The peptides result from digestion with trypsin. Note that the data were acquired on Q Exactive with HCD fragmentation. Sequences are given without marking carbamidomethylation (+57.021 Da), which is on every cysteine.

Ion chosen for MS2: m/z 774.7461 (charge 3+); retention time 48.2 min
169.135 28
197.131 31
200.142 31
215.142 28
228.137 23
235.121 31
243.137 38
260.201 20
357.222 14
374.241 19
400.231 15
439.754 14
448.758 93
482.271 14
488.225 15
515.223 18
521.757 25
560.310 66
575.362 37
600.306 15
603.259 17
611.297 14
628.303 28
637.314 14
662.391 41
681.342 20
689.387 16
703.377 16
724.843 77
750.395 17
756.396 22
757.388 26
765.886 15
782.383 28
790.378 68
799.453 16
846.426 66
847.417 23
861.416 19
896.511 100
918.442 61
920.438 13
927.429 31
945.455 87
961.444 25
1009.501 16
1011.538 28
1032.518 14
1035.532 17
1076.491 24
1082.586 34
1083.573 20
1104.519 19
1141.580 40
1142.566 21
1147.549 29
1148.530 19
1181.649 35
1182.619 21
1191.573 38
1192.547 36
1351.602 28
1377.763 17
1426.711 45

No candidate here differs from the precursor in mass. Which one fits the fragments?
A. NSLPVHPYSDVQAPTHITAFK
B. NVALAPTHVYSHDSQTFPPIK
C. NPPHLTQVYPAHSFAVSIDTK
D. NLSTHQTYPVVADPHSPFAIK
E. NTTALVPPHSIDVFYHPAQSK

It's D: NLSTHQTYPVVADPHSPFAIK. b and y ions that find a matching peak: 0 for A, 3 for B, 0 for C, 18 for D and 1 for E.

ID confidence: confident, 99%
Peak identities: y2 260.201, y5 575.362, y6 662.391, y7 799.453, y7++ 400.231, y8 896.511, y8++ 448.758, y9 1011.538, y10 1082.586, y11 1181.649, y13 1377.763, y13++ 689.387, b2 228.137, b6 681.342, b7 782.383, b8 945.455, b9++ 521.757, b10 1141.580, b13 1426.711, y8-H2O++ 439.754, b8-H2O 927.429, a2 200.142, PHSPFA internal 637.314
Probably co-isolated: ELISWGAPGSADSTR, 2+, precursor 773.89. Ions: b2 243.137, y8 790.378, y9 861.416, y10 918.442, y11 1104.519